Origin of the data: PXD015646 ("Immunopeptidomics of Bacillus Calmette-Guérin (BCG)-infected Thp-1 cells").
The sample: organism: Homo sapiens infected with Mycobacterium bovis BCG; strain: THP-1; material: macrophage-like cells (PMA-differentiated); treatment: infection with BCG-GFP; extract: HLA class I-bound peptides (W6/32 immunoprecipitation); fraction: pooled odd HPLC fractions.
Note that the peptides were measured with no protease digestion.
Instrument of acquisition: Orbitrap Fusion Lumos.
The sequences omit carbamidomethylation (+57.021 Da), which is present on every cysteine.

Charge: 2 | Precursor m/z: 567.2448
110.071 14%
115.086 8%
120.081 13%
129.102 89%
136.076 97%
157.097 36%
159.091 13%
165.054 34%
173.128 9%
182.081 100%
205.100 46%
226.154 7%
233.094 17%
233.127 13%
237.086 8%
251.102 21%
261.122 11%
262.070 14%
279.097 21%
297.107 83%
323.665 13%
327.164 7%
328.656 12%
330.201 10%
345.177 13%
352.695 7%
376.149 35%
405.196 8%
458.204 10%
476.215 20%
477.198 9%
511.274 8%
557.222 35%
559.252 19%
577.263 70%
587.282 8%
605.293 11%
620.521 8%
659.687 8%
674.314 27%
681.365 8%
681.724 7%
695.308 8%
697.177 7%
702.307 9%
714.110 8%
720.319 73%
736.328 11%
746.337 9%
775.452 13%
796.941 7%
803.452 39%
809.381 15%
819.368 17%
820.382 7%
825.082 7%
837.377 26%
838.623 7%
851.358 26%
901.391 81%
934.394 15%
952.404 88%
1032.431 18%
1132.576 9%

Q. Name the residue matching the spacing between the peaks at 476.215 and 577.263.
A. The two peaks differ by 101.048; this matches threonine (T), residue mass 101.048.

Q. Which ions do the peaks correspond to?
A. y1 = 182.081, y2 = 297.107, y4 = 557.222, y7 = 901.391, y8 = 1032.431, b2 = 233.094, b4 = 476.215, b5 = 577.263, b6 = 674.314, b7 = 837.377, b8 = 952.404, y2-H2O = 279.097, b4-H2O = 458.204, b5-H2O = 559.252, b6-H2O++ = 328.656, b7-H2O = 819.368, b8-H2O = 934.394, a2 = 205.100, a7 = 809.381, internal PY-CO = 233.127, internal PY = 261.122, internal KDT-H2O = 327.164, internal KDT = 345.177, internal PYD = 376.149, internal DTPY = 477.198, Imm-Y = 136.076

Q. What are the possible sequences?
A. TMKDTPYDY - 0.99

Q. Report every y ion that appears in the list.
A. y1, y2, y4, y7 and y8.